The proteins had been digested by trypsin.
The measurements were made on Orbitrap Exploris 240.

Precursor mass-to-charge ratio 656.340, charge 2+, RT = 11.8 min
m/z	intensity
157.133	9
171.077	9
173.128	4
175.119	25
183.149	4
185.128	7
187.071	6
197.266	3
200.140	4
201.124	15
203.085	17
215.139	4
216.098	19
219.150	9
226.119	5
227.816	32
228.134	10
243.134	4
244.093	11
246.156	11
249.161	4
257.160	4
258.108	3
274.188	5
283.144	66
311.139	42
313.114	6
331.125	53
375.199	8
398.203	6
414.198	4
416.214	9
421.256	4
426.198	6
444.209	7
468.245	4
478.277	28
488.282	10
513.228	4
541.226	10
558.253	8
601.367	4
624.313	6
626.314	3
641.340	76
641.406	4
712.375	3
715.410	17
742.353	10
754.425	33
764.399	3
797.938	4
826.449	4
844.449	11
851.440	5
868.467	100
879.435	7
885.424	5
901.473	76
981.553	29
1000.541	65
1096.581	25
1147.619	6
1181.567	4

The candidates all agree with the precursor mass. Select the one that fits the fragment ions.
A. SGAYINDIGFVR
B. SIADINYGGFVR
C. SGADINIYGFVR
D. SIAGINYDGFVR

SGADINIYGFVR, labeled C. The number of matched b and y ions is 6 for A, 5 for B, 13 for C and 5 for D.

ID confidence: 0.99
Ion assignments: y1 = 175.119, internal-AD = 187.071, internal-IN-CO = 200.140, b3 = 216.098, internal-IN = 228.134, internal-GAD = 244.093, y2-NH3 = 257.160, y2 = 274.188, b4-H2O = 313.114, b4 = 331.125, internal-ADIN = 414.198, a5 = 416.214, y3 = 421.256, b5-H2O = 426.198, b5 = 444.209, y4 = 478.277, b6-NH3 = 541.226, b6 = 558.253, y5-NH3 = 624.313, y5 = 641.340, y6 = 754.425, y7-NH3 = 851.440, y7 = 868.467, y8 = 981.553, y9 = 1096.581
Likely also present: YFVGENILEAR, charge 2, m/z 655.84; its peaks: y2 = 246.156, b2 = 311.139, y3 = 375.199, y4 = 488.282, y5 = 601.367, y6 = 715.410, y7 = 844.449, y8 = 901.473, y9 = 1000.541